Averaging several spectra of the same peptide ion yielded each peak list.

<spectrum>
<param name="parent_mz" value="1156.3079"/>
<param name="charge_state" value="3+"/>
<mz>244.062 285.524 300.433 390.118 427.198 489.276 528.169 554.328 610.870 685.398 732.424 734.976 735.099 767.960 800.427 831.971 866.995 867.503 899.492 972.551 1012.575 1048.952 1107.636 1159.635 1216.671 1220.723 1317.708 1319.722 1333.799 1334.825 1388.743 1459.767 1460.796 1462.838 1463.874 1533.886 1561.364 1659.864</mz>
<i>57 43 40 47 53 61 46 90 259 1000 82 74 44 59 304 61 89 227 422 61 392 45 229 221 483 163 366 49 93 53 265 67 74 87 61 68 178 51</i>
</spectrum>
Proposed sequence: AM[+15.9949]KIGLVRPGTALELLEAQAATGFIVDPVSNLR
Est. probability: 0.90
Competing matches: none close
Modifications: oxidation on M2
Elemental formula: C154H260N42O46S
Theoretical neutral mass: 3465.9018 Da
Protein: Desmoplakin (DSP, P15924)
Protein positions: 2277-2309
Organism: Homo sapiens
Order taken from the database: A1-Q19, P28-V29, S30-R33
Peak identities: y6 at 685.398; y11 at 1216.671; y8 at 899.492; y9 at 1012.575; y12 at 1317.708; y7 at 800.427; y13 at 1388.743; y10 at 1159.635; y14 at 1459.767; y4 at 489.276; b16-NH3++ at 831.971

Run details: Material from Homo sapiens was analysed. Which fragmentation method? HCD.